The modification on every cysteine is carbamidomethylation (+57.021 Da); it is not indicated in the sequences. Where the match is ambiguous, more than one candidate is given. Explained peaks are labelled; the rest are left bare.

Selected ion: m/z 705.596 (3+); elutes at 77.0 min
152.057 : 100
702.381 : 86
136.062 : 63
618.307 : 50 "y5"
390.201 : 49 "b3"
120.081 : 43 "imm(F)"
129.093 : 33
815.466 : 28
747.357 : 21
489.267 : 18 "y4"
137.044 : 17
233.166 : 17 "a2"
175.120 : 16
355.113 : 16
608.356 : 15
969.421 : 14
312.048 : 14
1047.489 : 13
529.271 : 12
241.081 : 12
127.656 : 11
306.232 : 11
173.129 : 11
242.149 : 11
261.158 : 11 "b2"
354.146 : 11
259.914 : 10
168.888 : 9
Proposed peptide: FLET[+79.9663]DS[+79.9663]EEEQEEVNEK
Confidence: probable, 90%
Elemental formula: C81H125N19O43P2 | Monoisotopic mass: 2113.7654 Da | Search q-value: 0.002 | Protein match: Nucleolar protein 8 (NOL8, Q76FK4) | Location: 885-900 | Organism: Homo sapiens | Neutral mass: 2113.766 Da | Stretches of unproven order: F1-L2, T4-E11, V13-K16

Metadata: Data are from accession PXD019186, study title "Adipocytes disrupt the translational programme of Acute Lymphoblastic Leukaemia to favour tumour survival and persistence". The sample was sourced from Homo sapiens. Experimental condition: strain: Nalm-6; material: leukaemia cells isolated from co-culture; health: acute lymphoblastic leukaemia; medium: RPMI 1640 with 10% FBS; extract: phosphopeptides (TiO2 enrichment). Proteins were proteolysed with trypsin. MS instrument: Q Exactive.